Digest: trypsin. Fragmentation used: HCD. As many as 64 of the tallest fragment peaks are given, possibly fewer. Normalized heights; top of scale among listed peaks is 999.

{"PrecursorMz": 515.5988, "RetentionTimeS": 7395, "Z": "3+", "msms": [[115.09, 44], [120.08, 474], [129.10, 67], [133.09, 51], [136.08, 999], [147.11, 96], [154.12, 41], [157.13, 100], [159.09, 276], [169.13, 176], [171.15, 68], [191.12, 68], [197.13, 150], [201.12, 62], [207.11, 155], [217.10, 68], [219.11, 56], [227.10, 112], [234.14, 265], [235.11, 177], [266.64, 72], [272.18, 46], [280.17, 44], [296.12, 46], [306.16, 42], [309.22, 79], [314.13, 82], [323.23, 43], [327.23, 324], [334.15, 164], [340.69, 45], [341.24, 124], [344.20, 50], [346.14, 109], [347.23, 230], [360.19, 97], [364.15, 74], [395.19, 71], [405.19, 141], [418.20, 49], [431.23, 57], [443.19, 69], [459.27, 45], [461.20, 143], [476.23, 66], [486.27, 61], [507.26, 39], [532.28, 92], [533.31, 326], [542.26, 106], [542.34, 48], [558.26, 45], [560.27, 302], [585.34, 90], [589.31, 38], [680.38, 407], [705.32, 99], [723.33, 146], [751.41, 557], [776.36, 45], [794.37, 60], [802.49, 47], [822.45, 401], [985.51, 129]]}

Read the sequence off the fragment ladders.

The precursor has m/z 515.5988 and charge 3+, which gives a neutral mass of 1543.775 Da.

From a start of water plus a proton (19.018), the y ions read from the C-terminal end:
y1 147.11: +128.09 = K
y2 234.14: +87.03 = S
y3 347.23: +113.09 = L/I
y4 533.31: +186.08 = W
y5 680.38: +147.07 = F
y6 751.41: +71.03 = A
y7 822.45: +71.04 = A
y8 985.51: +163.06 = Y
Remainder from the last y ion to MH+: 559.27 = an open gap

Start at 1.007 (a proton) and follow the b series from the N-terminus:
b2 235.11: +234.10 = perhaps A + Y, or F + S, or H + P (order unknown)
b3 364.15: +129.04 = E
b4 461.20: +97.05 = P
b5 560.27: +99.07 = V
b6 723.33: +163.06 = Y
b7 794.37: +71.04 = A

What the steps support is {234.10}EPVYAAFWLSK; they leave the rest open. Mass does not tell L from I, so L stands for either.

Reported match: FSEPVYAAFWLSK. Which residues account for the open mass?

FS accounts for the 234.10 gap (calc. 234.100).
Calculated mass 1543.771 Da; observed 1543.775 Da.

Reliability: very strong
Labelled peaks:
- Y immonium, 136.08
- y6, 751.41
- F immonium, 120.08
- y5, 680.38
- y7, 822.45
- y4, 533.31
- b5, 560.27
- W immonium, 159.09
- y2, 234.14
- y3, 347.23
- b2, 235.11
- int PV-CO, 169.13
- int FW, 334.15
- a2, 207.11
- int PV, 197.13
- b6, 723.33
- b4, 461.20
- int AFW, 405.19
- y8, 985.51
- int EP, 227.10
- b3-H2O, 346.14
- b5-H2O, 542.26
- b6-H2O, 705.32
- int PVY, 360.19
- y1, 147.11
- a5, 532.28
- int SEP, 314.13
- b3, 364.15
- b4-H2O, 443.19
- b2-H2O, 217.10
- int AF-CO, 191.12
- y1-H2O, 129.10
- int AAFW, 476.23
- int LS, 201.12
- b7, 794.37
- int PVYA, 431.23
- int AF, 219.11
- int SEP-H2O, 296.12
- b7-H2O, 776.36
- y5²⁺, 340.69
- int FW-CO, 306.16